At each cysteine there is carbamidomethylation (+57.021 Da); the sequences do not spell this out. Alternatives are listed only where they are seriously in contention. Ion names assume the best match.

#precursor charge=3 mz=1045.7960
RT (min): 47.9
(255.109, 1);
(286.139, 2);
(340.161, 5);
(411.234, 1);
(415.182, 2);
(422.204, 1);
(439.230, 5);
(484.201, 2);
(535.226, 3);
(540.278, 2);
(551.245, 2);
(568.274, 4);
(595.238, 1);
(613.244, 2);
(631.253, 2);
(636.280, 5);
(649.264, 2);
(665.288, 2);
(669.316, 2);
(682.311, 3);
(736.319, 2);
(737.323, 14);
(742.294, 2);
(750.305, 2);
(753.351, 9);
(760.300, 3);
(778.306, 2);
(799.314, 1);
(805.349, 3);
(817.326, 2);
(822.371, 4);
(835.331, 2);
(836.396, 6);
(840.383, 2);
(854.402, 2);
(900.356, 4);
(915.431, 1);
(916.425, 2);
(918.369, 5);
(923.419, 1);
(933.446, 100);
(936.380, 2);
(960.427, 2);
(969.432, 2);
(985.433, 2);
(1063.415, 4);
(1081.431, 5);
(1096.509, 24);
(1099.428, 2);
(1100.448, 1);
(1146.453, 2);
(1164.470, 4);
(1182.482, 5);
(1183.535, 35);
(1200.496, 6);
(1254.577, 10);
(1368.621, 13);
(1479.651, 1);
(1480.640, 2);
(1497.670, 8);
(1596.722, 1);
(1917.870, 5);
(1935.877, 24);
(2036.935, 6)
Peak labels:
m/z 535.226: y4
m/z 636.280: y5 +T
m/z 737.323: y6 +T
m/z 836.396: y7 +V
m/z 933.446: y8 +P
m/z 1096.509: y9 +Y
m/z 1183.535: y10 +S
m/z 1254.577: y11 +A
m/z 1368.621: y12 +N
m/z 1497.670: y13 +E
m/z 1596.722: y14 +V
m/z 1935.877: y18
m/z 2036.935: y19 +T
m/z 649.264: b6
m/z 778.306: b7 +E
m/z 835.331: b8 +G
m/z 936.380: b9 +T
m/z 1099.428: b10 +Y
m/z 1200.496: b11 +T
m/z 915.431: y8-18
m/z 916.425: y8-17
m/z 1479.651: y13-18
m/z 1480.640: y13-17
m/z 1917.870: y18-18
m/z 286.139: b3-18
m/z 415.182: b4-18
m/z 631.253: b6-18
m/z 760.300: b7-18
m/z 817.326: b8-18
m/z 918.369: b9-18
m/z 1081.431: b10-18
m/z 1182.482: b11-18
m/z 340.161: PGAN internal
m/z 439.230: PGANV internal
m/z 568.274: PGANVE internal
Potential peptides:
1) TTTESEEGTYTPGANVENASYPVTTCAER (prob. 99%)
Monoisotopic mass: 3134.3622 Da | Share of listed intensity explained: 83% | Bond coverage: 17 of 28 | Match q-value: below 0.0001 | Source protein: CMP/dCMP-type deaminase domain-containing protein (SMACR_12837, A0A8S8ZZ39) | Taxon: Sordaria macrospora | Precursor neutral mass: 3134.366 Da | Order not fixed by the main ion series: T1-E6, P12-N15, C26-R29

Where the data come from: Sample source (organism): Sordaria macrospora. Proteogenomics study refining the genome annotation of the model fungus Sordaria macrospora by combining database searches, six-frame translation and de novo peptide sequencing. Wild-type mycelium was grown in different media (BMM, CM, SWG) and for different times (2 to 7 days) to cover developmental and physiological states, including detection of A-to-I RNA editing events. Sample details: strain: R19027 (wild type); genotype: wild type; genome: PRJNA391581; material: mycelium; time: 7 days; medium: BMM liquid medium; method: trypsin digestion, pH 8. The digestion used trypsin.